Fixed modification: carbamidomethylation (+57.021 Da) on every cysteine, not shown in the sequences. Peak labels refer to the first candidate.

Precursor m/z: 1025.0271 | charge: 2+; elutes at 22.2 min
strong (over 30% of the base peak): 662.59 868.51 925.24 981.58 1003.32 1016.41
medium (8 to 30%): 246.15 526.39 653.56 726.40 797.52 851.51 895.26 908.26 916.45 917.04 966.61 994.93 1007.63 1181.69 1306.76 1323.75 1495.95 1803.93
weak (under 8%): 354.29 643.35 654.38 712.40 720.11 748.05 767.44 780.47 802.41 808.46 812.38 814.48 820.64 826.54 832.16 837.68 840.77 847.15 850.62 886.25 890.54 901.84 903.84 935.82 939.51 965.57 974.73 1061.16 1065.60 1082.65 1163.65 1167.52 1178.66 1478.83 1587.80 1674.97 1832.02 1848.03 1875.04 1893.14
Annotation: 246.15: y2, 797.52: y6, 868.51: y7, 1082.65: y9, 1323.75: y11, 662.59: y11^2, 720.11: y12^2, 1495.95: y13, 812.38: y14^2, 925.24: y17^2, 974.73: y18^2, 726.40: b8, 1181.69: b12, 1674.97: b16, 1803.93: b17, 1875.04: b18, 643.35: y5-NH3, 780.47: y6-NH3, 850.62: y7-H2O, 851.51: y7-NH3, 1065.60: y9-NH3, 1178.66: y10-NH3, 1306.76: y11-NH3, 653.56: y11-H2O^2, 1478.83: y13-NH3, 832.16: y15-H2O^2, 1832.02: y17-NH3, 1163.65: b12-H2O, 526.39: a6, 826.54: a9, 939.51: a10, 1016.41: p-H2O^2
Shortlist:
1) TVPAGKGDQIVDAHREEAR (99%)
Mods: none | Theoretical neutral mass: 2048.0399 Da | Explained intensity: 62% | Backbone bonds with an ion: 12 of 18

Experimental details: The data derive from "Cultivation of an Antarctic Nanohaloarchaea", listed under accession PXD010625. The study cultivates the Antarctic nanohaloarchaeon Candidatus Nanohaloarchaeum antarcticus and shows it depends on the haloarchaeal host Halorubrum lacusprofundi. Proteomics of an enrichment co-culture rich in the nanohaloarchaeon assessed its metabolic pathways and the very large SPEARE protein. Protein from one culture was separated by gel electrophoresis into molecular-weight slices, and each slice was analysed. The sample: run type: fraction series; organism: Candidatus Nanohaloarchaeum antarcticus with Halorubrum lacusprofundi (enrichment co-culture); material: cells (whole cell protein extract); extract: SDS-PAGE gel slice, in-gel trypsin digest; fraction: gel slice 95-175 kDa. The protein sample was treated with trypsin for digestion. The data come from Orbitrap Fusion Lumos. The fragment scans are low resolution (about ±0.5 m/z).